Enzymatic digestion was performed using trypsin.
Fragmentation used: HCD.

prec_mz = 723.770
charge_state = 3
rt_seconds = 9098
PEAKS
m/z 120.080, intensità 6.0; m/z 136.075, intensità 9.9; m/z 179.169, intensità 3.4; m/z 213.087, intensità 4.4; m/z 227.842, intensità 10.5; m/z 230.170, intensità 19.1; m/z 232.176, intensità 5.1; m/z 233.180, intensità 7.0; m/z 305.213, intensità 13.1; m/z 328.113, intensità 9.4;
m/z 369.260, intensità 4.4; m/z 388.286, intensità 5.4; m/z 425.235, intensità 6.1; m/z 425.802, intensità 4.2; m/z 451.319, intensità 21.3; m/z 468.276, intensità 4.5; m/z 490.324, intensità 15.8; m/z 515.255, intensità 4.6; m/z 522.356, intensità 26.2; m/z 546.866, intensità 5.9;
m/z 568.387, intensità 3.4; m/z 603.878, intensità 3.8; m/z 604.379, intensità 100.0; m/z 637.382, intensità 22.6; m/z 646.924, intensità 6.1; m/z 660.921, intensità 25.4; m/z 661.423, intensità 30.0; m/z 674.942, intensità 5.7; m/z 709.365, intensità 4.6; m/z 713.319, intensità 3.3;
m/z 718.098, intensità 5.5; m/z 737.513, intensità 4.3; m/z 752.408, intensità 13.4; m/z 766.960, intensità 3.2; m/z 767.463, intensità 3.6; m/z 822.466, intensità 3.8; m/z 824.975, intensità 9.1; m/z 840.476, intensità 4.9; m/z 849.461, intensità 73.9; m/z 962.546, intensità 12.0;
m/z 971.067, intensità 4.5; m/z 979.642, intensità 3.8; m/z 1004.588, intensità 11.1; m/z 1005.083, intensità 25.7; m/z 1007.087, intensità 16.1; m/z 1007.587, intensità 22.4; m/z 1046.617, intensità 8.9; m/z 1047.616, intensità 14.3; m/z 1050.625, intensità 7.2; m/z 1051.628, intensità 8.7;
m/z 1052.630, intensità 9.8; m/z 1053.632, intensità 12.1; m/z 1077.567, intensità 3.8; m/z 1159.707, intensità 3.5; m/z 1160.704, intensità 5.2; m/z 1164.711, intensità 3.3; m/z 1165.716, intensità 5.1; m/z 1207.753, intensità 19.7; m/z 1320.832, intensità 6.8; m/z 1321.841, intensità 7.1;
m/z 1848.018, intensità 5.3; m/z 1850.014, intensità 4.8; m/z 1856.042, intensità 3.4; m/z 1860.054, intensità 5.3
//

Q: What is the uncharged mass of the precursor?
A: First m/z − 1.00728, then × 3: 2168.288 Da.

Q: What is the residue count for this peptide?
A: 11 amino acid residues.

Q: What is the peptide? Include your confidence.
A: [+304.2071]-K[+304.2071]LELDIPDDAK[+304.2071]
Match confidence: 99%
Other candidates: none close

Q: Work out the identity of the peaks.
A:
604.379 → b5++
849.461 → y5+
661.423 → b6++ iso1
522.356 → y2+
660.921 → b6++
637.382 → y3+
451.319 → y1+
1207.753 → b5+
490.324 → b3++
752.408 → y4+
305.213 → tag ion
962.546 → y6+
328.113 → int. PDD
1321.841 → b6+ iso1
1320.832 → b6+
425.235 → y5++
546.866 → b4++
718.098 → p-NH3+++
213.087 → int. PD
369.260 → b1++
737.513 → b1+
425.802 → b2++
1077.567 → y7+
979.642 → b3+
767.463 → b8++ iso1
766.960 → b8++

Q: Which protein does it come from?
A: Disks large-associated protein 5 (DLGAP5, Q15398), residues 454 to 464.

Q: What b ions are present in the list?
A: b1, b2, b3, b4, b5, b6 and b8.

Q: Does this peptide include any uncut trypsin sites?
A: 1 (after K1).